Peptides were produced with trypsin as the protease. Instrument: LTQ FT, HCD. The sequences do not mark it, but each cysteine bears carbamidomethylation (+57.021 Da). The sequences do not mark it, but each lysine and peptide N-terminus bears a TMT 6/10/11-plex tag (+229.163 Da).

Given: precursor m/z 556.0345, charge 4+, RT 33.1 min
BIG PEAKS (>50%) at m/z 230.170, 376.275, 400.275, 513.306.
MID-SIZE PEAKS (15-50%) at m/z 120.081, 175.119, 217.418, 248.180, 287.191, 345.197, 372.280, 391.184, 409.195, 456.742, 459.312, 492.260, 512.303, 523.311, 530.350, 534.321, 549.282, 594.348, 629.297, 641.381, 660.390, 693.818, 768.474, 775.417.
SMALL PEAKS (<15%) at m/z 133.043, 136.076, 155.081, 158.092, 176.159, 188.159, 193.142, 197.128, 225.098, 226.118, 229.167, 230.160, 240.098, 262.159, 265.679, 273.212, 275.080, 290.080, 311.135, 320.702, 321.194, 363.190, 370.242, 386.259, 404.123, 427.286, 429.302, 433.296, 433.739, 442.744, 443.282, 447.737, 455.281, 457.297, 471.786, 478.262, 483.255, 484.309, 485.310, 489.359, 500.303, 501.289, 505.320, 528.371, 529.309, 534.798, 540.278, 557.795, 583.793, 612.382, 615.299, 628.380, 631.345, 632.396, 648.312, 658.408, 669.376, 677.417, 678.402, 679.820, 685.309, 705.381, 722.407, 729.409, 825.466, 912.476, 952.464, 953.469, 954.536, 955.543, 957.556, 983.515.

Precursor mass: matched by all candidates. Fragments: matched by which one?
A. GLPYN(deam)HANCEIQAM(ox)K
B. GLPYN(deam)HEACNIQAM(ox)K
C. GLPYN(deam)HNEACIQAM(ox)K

Answer: A, GLPYN(deam)HANCEIQAM(ox)K.

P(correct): 99%
Ions assigned:
mz,ion
230.170,tag ion
376.275,y(1)
400.275,b(2)
530.350,y(3)-CH4SO
456.742,b(6)^2
459.312,y(2)-CH4SO
549.282,b(8)^2
693.818,b(10)^2
775.417,b(5)
594.348,y(3)
287.191,b(1)
629.297,b(9)^2
660.390,b(4)
523.311,y(2)
492.260,b(7)^2
372.280,a(2)
136.076,Y immonium
658.408,y(4)-CH4SO
540.278,b(8)-H2O^2
230.160,y(2)-CH4SO^2
912.476,b(6)
483.255,b(7)-H2O^2
447.737,b(6)-H2O^2
632.396,a(4)
262.159,y(2)^2
705.381,y(4)-NH3
133.043,C(cam) immonium
983.515,b(7)
722.407,y(4)
685.309,b(10)-NH3^2
404.123,NCE internal